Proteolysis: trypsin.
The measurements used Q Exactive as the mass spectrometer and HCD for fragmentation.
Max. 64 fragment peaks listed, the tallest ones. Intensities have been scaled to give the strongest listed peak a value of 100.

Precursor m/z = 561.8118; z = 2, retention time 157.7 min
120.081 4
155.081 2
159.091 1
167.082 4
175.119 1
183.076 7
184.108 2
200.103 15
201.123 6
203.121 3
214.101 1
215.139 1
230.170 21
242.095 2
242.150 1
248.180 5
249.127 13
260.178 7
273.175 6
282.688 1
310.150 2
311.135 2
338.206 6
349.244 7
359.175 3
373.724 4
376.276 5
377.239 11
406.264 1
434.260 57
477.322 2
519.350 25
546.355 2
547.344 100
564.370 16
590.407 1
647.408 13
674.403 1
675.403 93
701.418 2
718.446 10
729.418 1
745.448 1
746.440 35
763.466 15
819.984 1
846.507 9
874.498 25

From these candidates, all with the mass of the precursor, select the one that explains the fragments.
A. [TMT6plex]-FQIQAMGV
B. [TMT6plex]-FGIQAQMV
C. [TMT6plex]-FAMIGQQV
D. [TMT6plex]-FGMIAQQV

Best fit: B

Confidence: confident
Labelled peaks:
mz,ion
120.081,Imm-F
200.103,QA internal
230.170,intact tag
242.150,IQ internal
249.127,y2
349.244,a1
359.175,y3-18
377.239,b1
406.264,a2
434.260,b2
519.350,a3
547.344,b3
647.408,a4
675.403,b4
718.446,a5
729.418,b5-17
746.440,b5
846.507,a6
874.498,b6